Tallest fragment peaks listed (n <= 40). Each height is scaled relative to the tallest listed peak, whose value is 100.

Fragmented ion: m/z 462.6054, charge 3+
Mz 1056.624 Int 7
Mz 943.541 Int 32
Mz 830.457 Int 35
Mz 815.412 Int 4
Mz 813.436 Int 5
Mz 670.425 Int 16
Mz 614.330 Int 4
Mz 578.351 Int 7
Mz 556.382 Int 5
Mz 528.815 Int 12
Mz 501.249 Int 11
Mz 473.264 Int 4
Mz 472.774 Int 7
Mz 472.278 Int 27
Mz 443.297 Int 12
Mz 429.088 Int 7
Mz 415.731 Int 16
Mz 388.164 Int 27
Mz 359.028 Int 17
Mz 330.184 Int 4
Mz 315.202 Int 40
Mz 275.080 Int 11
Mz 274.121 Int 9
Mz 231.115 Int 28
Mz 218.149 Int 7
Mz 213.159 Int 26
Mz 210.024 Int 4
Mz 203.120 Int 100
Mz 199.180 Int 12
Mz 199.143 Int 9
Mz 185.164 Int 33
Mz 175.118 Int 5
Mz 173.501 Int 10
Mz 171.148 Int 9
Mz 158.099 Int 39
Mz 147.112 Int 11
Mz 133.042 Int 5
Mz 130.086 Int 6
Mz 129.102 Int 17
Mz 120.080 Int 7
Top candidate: MVVLLC(cam)NLKPAK (near certain)
PTMs: carbamidomethylation on C6; Elemental formula: C62H112N16O15S2; Calculated mass: 1384.7934 Da; Mass error: +0.7 ppm; Explained intensity: 81%; Protein: Aminoacyl tRNA synthase complex-interacting multifunctional protein 1 (Aimp1, P31230); Residues: 204-215; Neutral mass: 1384.794 Da
Fragment matches: 147.112 y1 | 218.149 y2 | 315.202 y3 | 443.297 y4 | 556.382 y5 | 670.425 y6 | 830.457 y7 | 415.731 y7 2+ | 943.541 y8 | 472.278 y8 2+ | 1056.624 y9 | 528.815 y9 2+ | 578.351 y10 2+ | 231.115 b2 | 330.184 b3 | 129.102 y1-H2O | 130.086 y1-NH3 | 813.436 y7-NH3 | 203.120 a2 | 171.148 int(VV-CO) | 185.164 int(VL-CO) | 199.143 int(VV) | 213.159 int(VL) | 274.121 int(LC(cam)) | 275.080 int(C(cam)N) | 388.164 int(LC(cam)N) | 501.249 int(LLC(cam)N) | 133.042 immonium C(cam)

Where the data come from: In terms of species, the sample is from Mus musculus. Enzyme used for proteolysis: trypsin. Setup: Orbitrap Fusion Lumos, HCD.